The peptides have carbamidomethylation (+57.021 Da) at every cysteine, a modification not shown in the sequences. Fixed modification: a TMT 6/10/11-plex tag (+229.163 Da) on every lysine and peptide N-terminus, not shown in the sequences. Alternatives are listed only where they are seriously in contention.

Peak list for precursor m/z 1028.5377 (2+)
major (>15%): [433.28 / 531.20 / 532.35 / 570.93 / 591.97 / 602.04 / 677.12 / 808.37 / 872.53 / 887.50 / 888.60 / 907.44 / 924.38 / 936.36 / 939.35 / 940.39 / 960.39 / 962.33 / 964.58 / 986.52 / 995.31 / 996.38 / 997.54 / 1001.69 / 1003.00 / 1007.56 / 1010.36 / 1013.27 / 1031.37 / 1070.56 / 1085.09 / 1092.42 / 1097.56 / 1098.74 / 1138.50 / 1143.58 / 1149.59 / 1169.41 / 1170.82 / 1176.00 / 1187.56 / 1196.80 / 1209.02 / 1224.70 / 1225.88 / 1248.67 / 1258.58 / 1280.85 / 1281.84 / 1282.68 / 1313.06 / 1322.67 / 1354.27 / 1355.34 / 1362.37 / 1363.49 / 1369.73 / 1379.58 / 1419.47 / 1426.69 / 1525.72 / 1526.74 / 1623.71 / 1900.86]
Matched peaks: 1623.71: b13 | 1525.72: y12 | 433.28: y2 | 531.20: b3 | 1070.56: y7 | 1248.67: b10 | 1426.69: y11 | 808.37: y5 | 887.50: b7 | 1169.41: y8 | 986.52: b8 | 1149.59: b9 | 1379.58: b11 | 907.44: y6 | 1282.68: y9 | 888.60: b7 isotope | 1526.74: y12 isotope | 1369.73: y10 | 532.35: b3 isotope
Top hit: EGDVGSLVYVMEDGK
Estimated probability: 99%
Chemical formula: C84[13C]8H148N18[15N]2O30S
Mass error: +0.4 ppm
Intensity explained: 39%
Bond coverage: 10 of 14
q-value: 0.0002
Stretches of unproven order: E1-D3, E12-D13, G14-K15

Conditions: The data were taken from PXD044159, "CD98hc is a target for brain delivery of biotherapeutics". Species sampled: Homo sapiens. Protease used: trypsin. Instrument: Orbitrap Fusion; fragmentation: CID. Fragment tolerance: 0.5 m/z.